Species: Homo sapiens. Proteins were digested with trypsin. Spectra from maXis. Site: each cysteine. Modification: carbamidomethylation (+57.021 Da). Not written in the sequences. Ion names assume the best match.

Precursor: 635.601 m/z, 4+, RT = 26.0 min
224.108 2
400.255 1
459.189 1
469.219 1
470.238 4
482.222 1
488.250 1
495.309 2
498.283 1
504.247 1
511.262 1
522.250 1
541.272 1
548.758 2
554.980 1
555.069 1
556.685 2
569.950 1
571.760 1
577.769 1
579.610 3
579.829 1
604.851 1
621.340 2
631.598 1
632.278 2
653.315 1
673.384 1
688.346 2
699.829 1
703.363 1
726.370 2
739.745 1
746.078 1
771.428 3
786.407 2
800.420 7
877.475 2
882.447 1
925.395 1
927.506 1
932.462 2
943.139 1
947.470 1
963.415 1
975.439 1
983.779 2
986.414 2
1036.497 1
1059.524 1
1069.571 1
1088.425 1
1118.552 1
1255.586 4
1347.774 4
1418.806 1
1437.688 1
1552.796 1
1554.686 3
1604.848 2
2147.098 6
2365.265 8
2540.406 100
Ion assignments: 495.309 b5; 498.283 b9^2; 504.247 y4-H2O; 554.980 b15^3; 621.340 y5; 673.384 b19^3; 726.370 b7; 746.078 b21^3; 771.428 y21^3; 1347.774 b12; 2365.265 b22
Likeliest peptide: ARPGIACLRPVRPFAGAQVFAER 90%
PTMs: only the fixed ones; Monoisotopic mass: 2538.3754 Da; Intensity explained: 13%; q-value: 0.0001; Protein's organism: Homo sapiens; Neutral mass: 2538.375 Da